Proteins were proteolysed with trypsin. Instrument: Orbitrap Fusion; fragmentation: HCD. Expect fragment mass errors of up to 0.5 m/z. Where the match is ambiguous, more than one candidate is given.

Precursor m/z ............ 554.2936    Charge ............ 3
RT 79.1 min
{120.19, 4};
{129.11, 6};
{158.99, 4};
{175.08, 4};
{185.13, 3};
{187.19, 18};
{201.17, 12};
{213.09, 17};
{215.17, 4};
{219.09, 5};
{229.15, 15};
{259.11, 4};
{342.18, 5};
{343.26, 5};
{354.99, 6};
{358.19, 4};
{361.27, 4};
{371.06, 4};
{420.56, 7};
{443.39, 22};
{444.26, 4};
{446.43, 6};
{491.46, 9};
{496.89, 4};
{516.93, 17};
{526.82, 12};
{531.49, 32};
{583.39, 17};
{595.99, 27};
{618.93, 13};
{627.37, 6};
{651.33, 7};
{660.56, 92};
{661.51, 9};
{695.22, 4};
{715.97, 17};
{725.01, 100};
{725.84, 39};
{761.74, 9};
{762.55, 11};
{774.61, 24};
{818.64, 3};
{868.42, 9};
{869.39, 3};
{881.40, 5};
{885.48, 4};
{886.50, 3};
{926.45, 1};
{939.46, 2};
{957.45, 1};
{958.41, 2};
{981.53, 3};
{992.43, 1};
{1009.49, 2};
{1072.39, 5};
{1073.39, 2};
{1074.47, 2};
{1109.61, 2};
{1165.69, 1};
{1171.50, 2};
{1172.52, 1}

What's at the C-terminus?
R, that is, arginine.

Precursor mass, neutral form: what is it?
By the relation M = (m/z − 1.00728) × 3, M is 1659.859 Da.

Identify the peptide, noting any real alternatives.
1. [+42.0106]-AVEEEGLRVFQSVR | very strong

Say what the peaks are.
120.19 is immonium F | 175.08 is y_1 | 185.13 is a_2 | 213.09 is b_2 | 342.18 is b_3 | 361.27 is y_3 | 446.43 is y_7(2+) | 516.93 is y_13(3+) | 531.49 is y_9(2+) | 595.99 is y_10(2+) | 660.56 is y_11(2+) | 715.97 is y_12-H2O(2+) | 725.01 is y_12(2+) | 774.61 is y_13(2+) | 926.45 is b_8

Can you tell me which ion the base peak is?
The ion y_12(2+) gives the peak at m/z 725.01; it corresponds to the last 12 residues (EEEGLRVFQSVR), charge 2+.

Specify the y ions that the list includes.
y1, y3, y7, y9, y10, y11, y12 and y13.

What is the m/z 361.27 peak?
The signal at m/z 361.27 is annotated y_3: the last 3 residues (SVR), charge 1+.